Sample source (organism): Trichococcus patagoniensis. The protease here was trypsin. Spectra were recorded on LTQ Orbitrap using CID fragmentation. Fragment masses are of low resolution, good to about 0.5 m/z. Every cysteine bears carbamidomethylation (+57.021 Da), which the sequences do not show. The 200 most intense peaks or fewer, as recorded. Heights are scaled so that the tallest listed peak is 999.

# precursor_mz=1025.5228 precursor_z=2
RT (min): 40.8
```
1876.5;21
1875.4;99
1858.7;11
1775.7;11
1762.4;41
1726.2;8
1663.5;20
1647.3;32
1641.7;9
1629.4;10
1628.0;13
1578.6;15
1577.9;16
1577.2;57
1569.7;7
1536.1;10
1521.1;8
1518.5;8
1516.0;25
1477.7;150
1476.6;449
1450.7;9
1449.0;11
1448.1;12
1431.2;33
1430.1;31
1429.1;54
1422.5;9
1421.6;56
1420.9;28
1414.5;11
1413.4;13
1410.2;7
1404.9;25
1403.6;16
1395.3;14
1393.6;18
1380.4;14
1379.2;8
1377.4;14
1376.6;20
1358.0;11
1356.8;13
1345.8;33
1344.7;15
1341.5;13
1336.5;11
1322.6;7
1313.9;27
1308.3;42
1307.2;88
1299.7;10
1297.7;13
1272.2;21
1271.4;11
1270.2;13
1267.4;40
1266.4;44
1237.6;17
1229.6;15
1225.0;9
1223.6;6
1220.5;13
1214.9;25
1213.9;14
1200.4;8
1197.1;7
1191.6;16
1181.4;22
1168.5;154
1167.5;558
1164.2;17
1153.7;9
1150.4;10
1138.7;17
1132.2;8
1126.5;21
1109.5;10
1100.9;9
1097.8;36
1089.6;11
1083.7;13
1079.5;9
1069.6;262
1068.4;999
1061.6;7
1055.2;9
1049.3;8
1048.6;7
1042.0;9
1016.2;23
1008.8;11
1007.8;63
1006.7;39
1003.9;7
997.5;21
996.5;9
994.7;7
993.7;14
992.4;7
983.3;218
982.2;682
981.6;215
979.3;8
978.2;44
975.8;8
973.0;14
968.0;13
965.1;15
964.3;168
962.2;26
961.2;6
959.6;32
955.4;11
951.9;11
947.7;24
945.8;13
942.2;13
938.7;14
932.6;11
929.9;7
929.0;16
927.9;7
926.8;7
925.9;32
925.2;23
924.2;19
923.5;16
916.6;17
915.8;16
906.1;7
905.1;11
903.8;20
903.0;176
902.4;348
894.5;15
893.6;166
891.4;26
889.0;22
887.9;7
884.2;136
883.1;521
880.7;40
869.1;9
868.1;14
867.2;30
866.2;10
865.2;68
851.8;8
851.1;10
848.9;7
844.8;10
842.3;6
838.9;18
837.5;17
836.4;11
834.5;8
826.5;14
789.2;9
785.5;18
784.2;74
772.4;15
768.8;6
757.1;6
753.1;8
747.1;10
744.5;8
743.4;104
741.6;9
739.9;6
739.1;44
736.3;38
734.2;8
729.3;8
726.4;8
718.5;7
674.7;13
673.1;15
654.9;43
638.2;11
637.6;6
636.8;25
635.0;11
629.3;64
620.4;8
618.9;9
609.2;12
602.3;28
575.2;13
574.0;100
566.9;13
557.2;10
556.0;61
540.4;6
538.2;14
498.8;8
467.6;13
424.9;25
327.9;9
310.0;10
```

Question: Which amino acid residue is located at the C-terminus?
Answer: It is arginine (R).

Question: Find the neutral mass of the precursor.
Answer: 2049.031 Da, which is the difference m/z − 1.00728 multiplied by 2.

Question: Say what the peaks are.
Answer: 1068.4 y(9)+ | 982.2 b(9)+ | 1167.5 y(10)+ | 883.1 b(8)+ | 1476.6 y(13)+ | 902.4 y(16)++ | 1069.6 y(9)+ 13C | 983.3 b(9)+ 13C | 964.3 b(9)-H2O+ | 893.6 y(16)-H2O++ | 1168.5 y(10)+ 13C | 1477.7 y(13)+ 13C | 884.2 b(8)+ 13C | 743.4 y(6)+ | 574.0 b(5)+ | 1307.2 b(12)+ | 784.2 b(7)+ | 865.2 b(8)-H2O+ | 629.3 y(5)+ | 556.0 b(5)-H2O+ | 1421.6 b(13)+ | 1266.4 y(11)+ | 1308.3 b(12)+ 13C | 1267.4 y(11)+ 13C | 575.2 b(5)+ 13C | 866.2 b(8)-H2O+ 13C | 1422.5 b(13)+ 13C | 744.5 y(6)+ 13C

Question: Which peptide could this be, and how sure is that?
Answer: MDPETPLVVPEVNPEDLR
Match probability: 90%

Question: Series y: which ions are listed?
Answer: y5, y6, y9, y10, y11, y13 and y16.

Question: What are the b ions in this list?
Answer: b5, b7, b8, b9, b12 and b13.

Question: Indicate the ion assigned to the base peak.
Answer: The peak at m/z 1068.4 belongs to y(9)+, i.e. the last 9 residues (PEVNPEDLR), charge 1+.

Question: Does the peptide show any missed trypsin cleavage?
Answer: None were missed.